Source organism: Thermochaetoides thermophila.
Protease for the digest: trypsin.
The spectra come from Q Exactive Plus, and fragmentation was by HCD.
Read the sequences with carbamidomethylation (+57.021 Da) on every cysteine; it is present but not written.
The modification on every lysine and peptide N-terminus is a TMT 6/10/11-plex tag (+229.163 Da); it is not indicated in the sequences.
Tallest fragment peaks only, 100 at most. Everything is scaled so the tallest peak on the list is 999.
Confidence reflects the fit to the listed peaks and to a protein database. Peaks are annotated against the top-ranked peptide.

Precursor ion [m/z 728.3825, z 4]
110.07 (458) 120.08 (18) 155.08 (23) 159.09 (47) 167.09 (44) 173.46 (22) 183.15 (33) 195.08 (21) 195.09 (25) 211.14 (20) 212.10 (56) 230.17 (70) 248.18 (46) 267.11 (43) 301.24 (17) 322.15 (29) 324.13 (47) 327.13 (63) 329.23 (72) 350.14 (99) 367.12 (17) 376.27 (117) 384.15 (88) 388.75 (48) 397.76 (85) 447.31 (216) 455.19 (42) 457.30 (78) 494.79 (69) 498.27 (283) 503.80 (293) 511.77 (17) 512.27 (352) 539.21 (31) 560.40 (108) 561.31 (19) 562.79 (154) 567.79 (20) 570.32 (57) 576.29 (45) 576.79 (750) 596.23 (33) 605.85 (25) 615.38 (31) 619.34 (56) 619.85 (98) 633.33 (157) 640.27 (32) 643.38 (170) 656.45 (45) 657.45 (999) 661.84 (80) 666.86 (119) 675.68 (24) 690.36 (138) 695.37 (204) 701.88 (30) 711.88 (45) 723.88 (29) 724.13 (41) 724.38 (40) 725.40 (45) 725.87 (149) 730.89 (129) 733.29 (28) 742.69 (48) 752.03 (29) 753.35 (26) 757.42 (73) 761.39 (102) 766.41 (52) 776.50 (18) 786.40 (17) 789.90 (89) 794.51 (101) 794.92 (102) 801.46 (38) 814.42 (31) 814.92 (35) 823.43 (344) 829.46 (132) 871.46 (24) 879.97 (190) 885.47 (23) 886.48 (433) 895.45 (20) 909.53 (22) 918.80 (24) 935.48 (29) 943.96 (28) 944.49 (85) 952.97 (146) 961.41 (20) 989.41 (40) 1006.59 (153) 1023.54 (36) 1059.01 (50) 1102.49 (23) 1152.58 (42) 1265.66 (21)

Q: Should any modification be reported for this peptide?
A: Nope.

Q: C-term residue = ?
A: Lysine, i.e. K.

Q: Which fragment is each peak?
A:
H immonium: 110.07
GP internal: 155.08
W immonium: 159.09
GH-28 internal: 167.09
PI-28 internal: 183.15
GH internal: 195.09
PI internal: 211.14
PN internal: 212.10
intact tag: 230.17
HE internal: 267.11
a1: 301.24
GHE internal: 324.13
PND internal: 327.13
y4(2+): 329.23
PDH internal: 350.14
y1: 376.27
GPND internal: 384.15
y5(2+): 397.76
y2: 447.31
b3: 457.30
y7-18(2+): 494.79
y7(2+): 503.80
b7(2+): 512.27
PNDPD internal: 539.21
y3: 560.40
y8(2+): 561.31
b8-18(2+): 567.79
b8(2+): 576.79
a4: 615.38
b9(2+): 633.33
b4: 643.38
y4: 657.45
b10(2+): 661.84
y10(2+): 666.86
y18(3+): 675.68
b11(2+): 690.36
y11(2+): 695.37
prec-18(4+): 723.88
prec-17(4+): 724.13
prec-17(4+)+i: 724.38
b12(2+): 725.87
y12(2+): 730.89
b20(3+): 752.03
b13(2+): 761.39
y13(2+): 766.41
y14-17(2+): 786.40
b14(2+): 789.90
y5: 794.51
y14(2+): 794.92
a5: 801.46
y15-18(2+): 814.42
y15-17(2+): 814.92
y15(2+): 823.43
b5: 829.46
y16-17(2+): 871.46
y16(2+): 879.97
b6: 886.48
b16(2+): 895.45
y6: 909.53
y17-18(2+): 935.48
b17-18(2+): 943.96
y17(2+): 944.49
b17(2+): 952.97
y7: 1006.59
b7: 1023.54
b19(2+): 1059.01
b8: 1152.58
b9: 1265.66

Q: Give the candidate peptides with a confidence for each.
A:
* VGAWWGHEIGGAAGPNDPDHPIAK, probability 99%